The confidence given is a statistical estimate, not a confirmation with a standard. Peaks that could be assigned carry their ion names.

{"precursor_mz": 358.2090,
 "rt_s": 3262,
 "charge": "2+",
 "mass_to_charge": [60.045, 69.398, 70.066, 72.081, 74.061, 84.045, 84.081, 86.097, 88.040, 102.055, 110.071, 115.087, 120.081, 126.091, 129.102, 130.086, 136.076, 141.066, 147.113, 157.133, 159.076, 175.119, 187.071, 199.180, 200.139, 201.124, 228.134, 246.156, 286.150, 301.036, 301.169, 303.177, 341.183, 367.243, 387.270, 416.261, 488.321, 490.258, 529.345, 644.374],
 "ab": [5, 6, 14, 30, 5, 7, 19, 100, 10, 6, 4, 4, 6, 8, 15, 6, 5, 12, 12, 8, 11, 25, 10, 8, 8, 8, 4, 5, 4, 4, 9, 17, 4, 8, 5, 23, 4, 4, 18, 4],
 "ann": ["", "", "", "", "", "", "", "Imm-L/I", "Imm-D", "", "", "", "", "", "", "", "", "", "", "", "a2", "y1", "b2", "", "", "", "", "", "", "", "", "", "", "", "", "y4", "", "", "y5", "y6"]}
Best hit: ADIAGLR
Est. probability: 0.45
Other candidates: ADLAGLR - 0.45
Measured neutral mass: 714.403 Da

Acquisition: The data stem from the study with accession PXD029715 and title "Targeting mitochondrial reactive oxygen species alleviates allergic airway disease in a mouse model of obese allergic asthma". Species listed for the study: Bos taurus and Mus musculus. Protein cleavage by trypsin. Spectrometer: Q Exactive Plus.